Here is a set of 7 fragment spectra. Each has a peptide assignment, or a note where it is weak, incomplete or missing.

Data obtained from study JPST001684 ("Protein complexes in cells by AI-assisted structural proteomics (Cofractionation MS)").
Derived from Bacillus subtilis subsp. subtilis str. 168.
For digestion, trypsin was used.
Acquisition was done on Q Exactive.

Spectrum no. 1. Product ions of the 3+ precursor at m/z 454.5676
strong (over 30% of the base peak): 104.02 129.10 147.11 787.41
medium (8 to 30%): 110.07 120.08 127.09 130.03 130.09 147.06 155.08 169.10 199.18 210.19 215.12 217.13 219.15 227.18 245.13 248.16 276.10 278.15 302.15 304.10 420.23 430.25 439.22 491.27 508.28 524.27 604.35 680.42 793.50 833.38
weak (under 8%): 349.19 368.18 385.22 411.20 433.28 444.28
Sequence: KGPFVDGHLM[Dioxidation]TK
Confidence in the match: very likely, 90%
Formula: C60H96N16O18S
Bonds covered: 6 of 11
Order not fixed by the main ion series: K1-F4, D6-H8
Peak identities:
110.07: immonium H
120.08: immonium F
129.10: y1-H2O
130.09: y1-NH3
147.11: y1
169.10: b2-NH3
248.16: y2
302.15: int. GPF
411.20: y3
430.25: b4
524.27: y4
833.38: y7

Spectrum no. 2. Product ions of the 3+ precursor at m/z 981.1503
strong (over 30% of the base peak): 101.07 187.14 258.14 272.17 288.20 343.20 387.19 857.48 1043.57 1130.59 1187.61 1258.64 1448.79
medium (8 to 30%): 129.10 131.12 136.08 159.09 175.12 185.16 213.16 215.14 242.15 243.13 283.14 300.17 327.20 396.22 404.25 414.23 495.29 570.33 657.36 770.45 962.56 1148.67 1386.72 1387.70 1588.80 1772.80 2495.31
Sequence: TLQVDVLWLTPIYDSPQHDN[Ammonia-loss]GYDIR
Confidence in the match: long shot, 25%
Also possible: TLQVDVLWLTPIYDSPQ[Ammonia-loss]HDNGYDIR, long shot, 10%
Peak identities, taking the likeliest candidate:
101.07: immonium Q
136.08: immonium Y
159.09: immonium W
175.12: y1
187.14: a2
215.14: b2
288.20: y2
1772.80: y15

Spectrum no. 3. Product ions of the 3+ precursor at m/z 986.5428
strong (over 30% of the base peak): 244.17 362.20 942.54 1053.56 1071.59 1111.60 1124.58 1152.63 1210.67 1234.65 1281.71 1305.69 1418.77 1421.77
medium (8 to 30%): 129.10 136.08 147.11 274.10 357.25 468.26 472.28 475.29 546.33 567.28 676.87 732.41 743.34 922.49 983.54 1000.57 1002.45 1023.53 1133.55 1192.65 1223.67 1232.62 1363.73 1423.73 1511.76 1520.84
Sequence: KGLARLSEEQVAASVIAYEPIWAIGTGK
Confidence in the match: toss-up, 40%
Peak identities:
129.10: y1-H2O
136.08: immonium Y
147.11: y1
362.20: y4
468.26: int. PIWA
475.29: y5
546.33: y6
732.41: y7
942.54: y9
1071.59: y10
1234.65: y11
1305.69: y12
1418.77: y13

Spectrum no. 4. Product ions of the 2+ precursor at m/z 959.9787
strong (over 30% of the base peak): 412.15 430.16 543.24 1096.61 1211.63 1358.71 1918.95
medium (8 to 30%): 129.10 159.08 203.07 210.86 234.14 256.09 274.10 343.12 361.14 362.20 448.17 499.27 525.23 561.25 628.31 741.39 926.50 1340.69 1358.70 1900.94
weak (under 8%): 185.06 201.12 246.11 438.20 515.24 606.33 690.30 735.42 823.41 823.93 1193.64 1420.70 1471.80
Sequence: DSASSIFN[Deamidated]GIGKIEHGASK
Confidence in the match: near certain, 99%
Formula: C82H131N23O30
Bonds covered: 13 of 18
Order not fixed by the main ion series: D1-S2, G9-I10, G11-K12, G16-A17, S18-K19
Peak identities:
129.10: y1-H2O
159.08: int. SA
185.06: b2-H2O
201.12: int. SI
203.07: b2
234.14: y2
246.11: a3
256.09: b3-H2O
274.10: b3
343.12: b4-H2O
361.14: b4
362.20: y4
430.16: b5-H2O
448.17: b5
499.27: y5
543.24: b6-H2O
561.25: b6
606.33: y12++
628.31: y6
690.30: b7-H2O
741.39: y7
926.50: y9
1096.61: y11
1193.64: y12-H2O
1211.63: y12
1340.69: y13-H2O
1358.71: y13
1420.70: b14
1471.80: y14
1918.95: p

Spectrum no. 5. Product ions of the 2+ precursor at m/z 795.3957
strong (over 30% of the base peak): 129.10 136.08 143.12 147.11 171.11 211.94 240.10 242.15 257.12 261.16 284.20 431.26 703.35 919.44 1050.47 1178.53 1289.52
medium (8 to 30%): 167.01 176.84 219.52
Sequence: GLIQQMTDE[Methyl]EGLNK
Confidence in the match: toss-up, 45%
Also possible: GLIQQMTDEE[Methyl]GLNK, toss-up, 45%
Peak identities, taking the likeliest candidate:
129.10: y1-H2O
143.12: a2
147.11: y1
171.11: b2
242.15: int. IQ
257.12: int. QQ
261.16: y2
284.20: b3
431.26: y4
703.35: y6
919.44: y8
1050.47: y9
1178.53: y10

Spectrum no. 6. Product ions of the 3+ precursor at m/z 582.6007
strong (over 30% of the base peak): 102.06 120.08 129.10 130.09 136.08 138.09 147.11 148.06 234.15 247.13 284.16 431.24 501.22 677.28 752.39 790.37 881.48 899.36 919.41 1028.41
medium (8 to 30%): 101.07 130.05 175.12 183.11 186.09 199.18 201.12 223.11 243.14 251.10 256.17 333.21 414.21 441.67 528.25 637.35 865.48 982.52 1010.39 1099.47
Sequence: RQENFAEEVMNQVK + an aluminium ion in place of three protons (+23.958 Da) (site open)
Confidence in the match: toss-up, 40%
Peak identities:
101.07: immonium Q
102.06: immonium E
120.08: immonium F
129.10: y1-H2O
130.09: y1-NH3
147.11: y1
414.21: b3
441.67: b7-NH3++
528.25: b4
899.36: b7
1010.39: b8-H2O
1028.41: b8

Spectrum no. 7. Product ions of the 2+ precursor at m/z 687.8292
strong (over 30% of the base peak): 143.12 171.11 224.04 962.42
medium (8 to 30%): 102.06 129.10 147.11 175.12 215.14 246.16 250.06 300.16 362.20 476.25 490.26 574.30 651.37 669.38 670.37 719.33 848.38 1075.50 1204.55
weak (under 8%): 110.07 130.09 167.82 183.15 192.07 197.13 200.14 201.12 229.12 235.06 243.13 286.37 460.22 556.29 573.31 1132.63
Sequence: AVELNENDTE[Methyl]AR
Confidence in the match: toss-up, 55%
Also possible: AVELNEND[Methyl]TEAR, long shot, 35%
Peak identities, taking the likeliest candidate:
102.06: immonium E
143.12: a2
171.11: b2
175.12: y1
201.12: int. VE-CO
215.14: int. EL-CO
229.12: int. VE
243.13: int. EL
246.16: y2
300.16: b3
490.26: y4
719.33: y6
848.38: y7
962.42: y8
1075.50: y9
1204.55: y10